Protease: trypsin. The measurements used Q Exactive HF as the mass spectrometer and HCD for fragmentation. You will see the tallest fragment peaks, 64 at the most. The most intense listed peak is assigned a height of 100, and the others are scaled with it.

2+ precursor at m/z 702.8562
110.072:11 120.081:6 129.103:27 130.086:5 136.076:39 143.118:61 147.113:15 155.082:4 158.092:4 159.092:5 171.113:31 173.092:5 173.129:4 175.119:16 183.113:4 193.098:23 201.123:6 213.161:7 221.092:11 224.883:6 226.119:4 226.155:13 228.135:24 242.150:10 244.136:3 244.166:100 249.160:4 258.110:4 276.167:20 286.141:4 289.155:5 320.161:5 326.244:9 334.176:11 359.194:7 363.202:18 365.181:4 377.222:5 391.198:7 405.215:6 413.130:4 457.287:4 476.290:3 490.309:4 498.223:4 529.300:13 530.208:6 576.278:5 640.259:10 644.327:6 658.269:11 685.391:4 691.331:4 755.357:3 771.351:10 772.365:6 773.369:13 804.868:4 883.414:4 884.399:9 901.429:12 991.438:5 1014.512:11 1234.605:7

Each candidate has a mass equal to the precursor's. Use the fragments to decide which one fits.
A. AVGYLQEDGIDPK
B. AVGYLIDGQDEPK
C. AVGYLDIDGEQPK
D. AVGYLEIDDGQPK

Answer: A
Matched b and y ion counts: 12 for A, 8 for B, 8 for C and 8 for D.

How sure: very strong, 99%
Explained peaks:
* 244.166 = y2
* 143.118 = a2
* 136.076 = Y immonium
* 171.113 = b2
* 129.103 = y1-H2O
* 228.135 = b3
* 193.098 = int. GY-CO
* 363.202 = a4
* 147.113 = y1
* 773.369 = y7
* 226.155 = y2-H2O
* 529.300 = y5
* 901.429 = y8
* 1014.512 = y9
* 221.092 = int. GY
* 334.176 = int. GYL
* 242.150 = int. LQ
* 884.399 = y8-NH3
* 1234.605 = y11
* 359.194 = y3
* 391.198 = b4
* 644.327 = y6
* 405.215 = int. YLQ
* 320.161 = int. VGY
* 130.086 = y1-NH3
* 883.414 = y8-H2O
* 286.141 = int. DGI
* 258.110 = int. QE
* 755.357 = y7-H2O